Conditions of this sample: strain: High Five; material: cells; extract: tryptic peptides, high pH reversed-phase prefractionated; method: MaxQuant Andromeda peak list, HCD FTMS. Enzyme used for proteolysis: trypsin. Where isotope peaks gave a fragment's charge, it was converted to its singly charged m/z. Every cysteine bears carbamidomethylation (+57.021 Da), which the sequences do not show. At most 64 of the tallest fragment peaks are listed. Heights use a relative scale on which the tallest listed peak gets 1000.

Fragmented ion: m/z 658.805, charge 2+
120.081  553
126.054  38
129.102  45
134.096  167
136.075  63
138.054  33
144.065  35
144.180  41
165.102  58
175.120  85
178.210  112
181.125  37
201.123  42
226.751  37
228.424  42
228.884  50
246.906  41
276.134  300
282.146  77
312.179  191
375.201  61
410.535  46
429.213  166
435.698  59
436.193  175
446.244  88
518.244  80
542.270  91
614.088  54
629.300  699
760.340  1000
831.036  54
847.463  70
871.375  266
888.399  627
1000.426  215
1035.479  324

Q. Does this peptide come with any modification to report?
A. Yes. Present: cyclisation to pyroglutamate on the N-terminus.

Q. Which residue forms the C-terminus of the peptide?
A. Arginine (R).

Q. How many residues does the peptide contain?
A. 11 residues in total.

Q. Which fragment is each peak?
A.
175.120: y1
312.179: y2
542.270: y4
629.300: y5
760.340: y6
888.399: y7
1035.479: y8
518.244: y8++
282.146: b3
429.213: b4
871.375: y7-NH3
435.698: y7-H2O++
436.193: y7-NH3++
276.134: int(FQ)
375.201: int(VFQ)
446.244: int(AVFQ)
120.081: Imm-F

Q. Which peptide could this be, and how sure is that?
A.
* (-17.03)-QAVFQMSTEHR	firm

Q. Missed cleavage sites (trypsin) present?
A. It has none.